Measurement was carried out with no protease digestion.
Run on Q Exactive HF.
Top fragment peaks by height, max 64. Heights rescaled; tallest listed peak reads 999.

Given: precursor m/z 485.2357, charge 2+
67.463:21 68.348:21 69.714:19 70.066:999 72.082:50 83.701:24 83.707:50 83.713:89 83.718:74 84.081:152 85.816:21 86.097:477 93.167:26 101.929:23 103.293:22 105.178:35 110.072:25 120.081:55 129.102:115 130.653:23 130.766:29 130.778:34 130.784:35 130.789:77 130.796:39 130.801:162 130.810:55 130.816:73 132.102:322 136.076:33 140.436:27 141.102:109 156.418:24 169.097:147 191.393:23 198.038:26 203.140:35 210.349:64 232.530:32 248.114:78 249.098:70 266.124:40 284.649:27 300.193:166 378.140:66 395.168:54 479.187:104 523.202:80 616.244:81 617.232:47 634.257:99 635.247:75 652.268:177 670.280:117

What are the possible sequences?
QHETSSPAL
Conf.: 0.99
Could also be: none

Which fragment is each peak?
70.066 P immonium, 86.097 L/I immonium, 110.072 H immonium, 132.102 y(1), 141.102 PA-CO internal, 169.097 PA internal, 203.140 y(2), 248.114 b(2)-H2O, 249.098 b(2)-NH3, 266.124 b(2), 300.193 y(3), 378.140 b(3)-NH3, 395.168 b(3), 479.187 b(4)-NH3, 652.268 b(6)-H2O, 670.280 b(6)

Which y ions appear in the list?
y1, y2 and y3.

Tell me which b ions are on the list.
b2, b3 and b6.

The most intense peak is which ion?
m/z 70.066 is P immonium: the immonium ion of proline.

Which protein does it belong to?
Endoplasmic reticulum aminopeptidase 2 (ERAP2, Q6P179), residues 688 to 696.